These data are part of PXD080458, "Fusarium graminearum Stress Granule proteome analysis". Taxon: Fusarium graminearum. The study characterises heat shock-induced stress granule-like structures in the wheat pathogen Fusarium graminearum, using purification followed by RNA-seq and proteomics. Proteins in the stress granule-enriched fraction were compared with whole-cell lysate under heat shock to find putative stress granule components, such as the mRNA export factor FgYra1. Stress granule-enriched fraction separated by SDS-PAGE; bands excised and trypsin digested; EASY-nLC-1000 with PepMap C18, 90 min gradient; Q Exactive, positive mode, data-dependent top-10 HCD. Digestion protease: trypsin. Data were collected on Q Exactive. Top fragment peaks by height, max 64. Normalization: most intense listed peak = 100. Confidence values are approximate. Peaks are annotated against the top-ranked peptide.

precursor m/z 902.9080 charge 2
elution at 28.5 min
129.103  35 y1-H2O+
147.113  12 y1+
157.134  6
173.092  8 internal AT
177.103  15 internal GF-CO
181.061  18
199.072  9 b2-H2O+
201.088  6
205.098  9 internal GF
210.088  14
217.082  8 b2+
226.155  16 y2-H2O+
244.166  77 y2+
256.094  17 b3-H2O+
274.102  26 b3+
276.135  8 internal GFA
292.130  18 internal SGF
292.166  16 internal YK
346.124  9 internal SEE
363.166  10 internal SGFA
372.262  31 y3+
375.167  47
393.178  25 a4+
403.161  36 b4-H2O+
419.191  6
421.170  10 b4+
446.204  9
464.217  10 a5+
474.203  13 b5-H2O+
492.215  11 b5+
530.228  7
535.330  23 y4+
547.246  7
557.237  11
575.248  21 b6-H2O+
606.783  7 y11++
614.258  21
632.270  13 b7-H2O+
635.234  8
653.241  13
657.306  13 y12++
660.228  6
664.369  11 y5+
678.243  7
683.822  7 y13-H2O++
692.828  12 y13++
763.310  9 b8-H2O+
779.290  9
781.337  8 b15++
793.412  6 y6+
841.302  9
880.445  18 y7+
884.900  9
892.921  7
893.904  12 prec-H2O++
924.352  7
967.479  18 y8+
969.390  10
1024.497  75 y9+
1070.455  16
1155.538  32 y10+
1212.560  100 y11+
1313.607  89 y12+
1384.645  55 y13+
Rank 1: ESGFATGMGSSEEYKPK
Probability: 0.99
Modified residues: none | Elemental formula: C77H117N19O29S | Precursor mass error: +1.6 ppm | Intensity explained: 79% | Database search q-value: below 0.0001 | Protein: UDP-glucose 6-dehydrogenase (FUG_LOCUS72710, A0A2H3GBE5) | Protein positions: 542-558 | Species: Gibberella zeae | Observed mass: 1803.801 Da